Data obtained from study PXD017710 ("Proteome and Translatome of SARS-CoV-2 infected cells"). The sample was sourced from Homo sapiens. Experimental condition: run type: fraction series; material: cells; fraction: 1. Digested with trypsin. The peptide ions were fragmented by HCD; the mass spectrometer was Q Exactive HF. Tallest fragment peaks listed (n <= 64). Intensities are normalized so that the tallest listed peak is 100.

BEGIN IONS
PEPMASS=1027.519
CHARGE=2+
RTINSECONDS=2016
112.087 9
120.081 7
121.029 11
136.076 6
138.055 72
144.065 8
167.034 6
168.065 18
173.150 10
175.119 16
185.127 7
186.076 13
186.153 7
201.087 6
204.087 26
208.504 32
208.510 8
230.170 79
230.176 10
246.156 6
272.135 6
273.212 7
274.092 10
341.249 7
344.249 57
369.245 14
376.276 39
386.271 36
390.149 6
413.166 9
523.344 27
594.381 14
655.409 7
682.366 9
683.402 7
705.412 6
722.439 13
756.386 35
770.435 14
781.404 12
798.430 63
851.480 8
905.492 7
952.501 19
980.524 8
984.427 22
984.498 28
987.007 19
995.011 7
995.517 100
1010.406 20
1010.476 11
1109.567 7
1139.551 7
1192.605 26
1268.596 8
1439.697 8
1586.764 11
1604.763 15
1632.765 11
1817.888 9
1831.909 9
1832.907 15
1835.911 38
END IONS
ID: [TMT6plex]-RPAEDM[Oxidation]EEEQAFK[TMT6plex], confident
PTMs: a TMT 6/10/11-plex tag on the N-terminus, oxidation on M6 and a TMT 6/10/11-plex tag on K13
Calculated monoisotopic mass: 2053.0192 Da
Source protein: Heterogeneous nuclear ribonucleoprotein K (HNRNPK, P61978)
Organism: Homo sapiens
Precursor neutral mass: 2053.023 Da
Stretches of unproven order: P2-E4
Labelled peaks: 995.517 is prec-CH4SO^2+, 230.170 is whole tag, 798.430 is b5, 376.276 is y1, 386.271 is b1, 523.344 is y2, 1192.605 is y8-CH4SO, 1604.763 is y12-CH4SO, 594.381 is y3, 770.435 is a5, 722.439 is y4, 781.404 is b5-NH3, 112.087 is imm(R-NH3), 413.166 is internal PAED, 980.524 is y6, 851.480 is y5, 1268.596 is b9-CH4SO, 120.081 is imm(F), 1139.551 is b8-CH4SO, 655.409 is a4, 1109.567 is y7, 683.402 is b4, 705.412 is y4-NH3